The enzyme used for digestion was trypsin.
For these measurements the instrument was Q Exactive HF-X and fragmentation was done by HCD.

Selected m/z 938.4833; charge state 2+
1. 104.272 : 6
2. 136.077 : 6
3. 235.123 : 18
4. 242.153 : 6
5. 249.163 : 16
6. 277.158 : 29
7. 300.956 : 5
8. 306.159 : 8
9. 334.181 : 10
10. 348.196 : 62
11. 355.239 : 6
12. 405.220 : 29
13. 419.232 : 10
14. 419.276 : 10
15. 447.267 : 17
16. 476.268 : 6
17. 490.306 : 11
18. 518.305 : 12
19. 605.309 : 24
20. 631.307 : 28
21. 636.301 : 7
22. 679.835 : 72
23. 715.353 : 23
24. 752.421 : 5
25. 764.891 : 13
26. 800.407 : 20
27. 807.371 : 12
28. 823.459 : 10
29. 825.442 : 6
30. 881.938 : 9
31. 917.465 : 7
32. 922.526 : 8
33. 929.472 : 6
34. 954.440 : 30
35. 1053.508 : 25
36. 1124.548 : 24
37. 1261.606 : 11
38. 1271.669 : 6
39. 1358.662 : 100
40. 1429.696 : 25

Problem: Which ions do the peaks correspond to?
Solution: y5 at 605.309, y7 +SD at 807.371, y8 +F at 954.440, y9 +V at 1053.508, y10 +A at 1124.548, y11 +H at 1261.606, y11^2+ at 631.307, y12 +P at 1358.662, y12^2+ at 679.835, y13 +A at 1429.696, y13^2+ at 715.353, y14^2+ +V at 764.891, y15^2+ +A at 800.407, y16^2+ +Y at 881.938, b2 +IY at 277.158, b3 +A at 348.196, b4 +V at 447.267, b5 +A at 518.305, b7 +PH at 752.421, b8 +A at 823.459, b9 +V at 922.526, b12 +FSD at 1271.669, a2 at 249.163, a5 at 490.306, precursor-18^2+ at 929.472, int(PH) at 235.123, int(AVA) at 242.153, int(APH) at 306.159, int(YAV) at 334.181, int(YAVA) at 405.220, Y immonium at 136.077

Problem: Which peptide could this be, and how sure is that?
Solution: IYAVAPHAVFSDQSTNR [99%]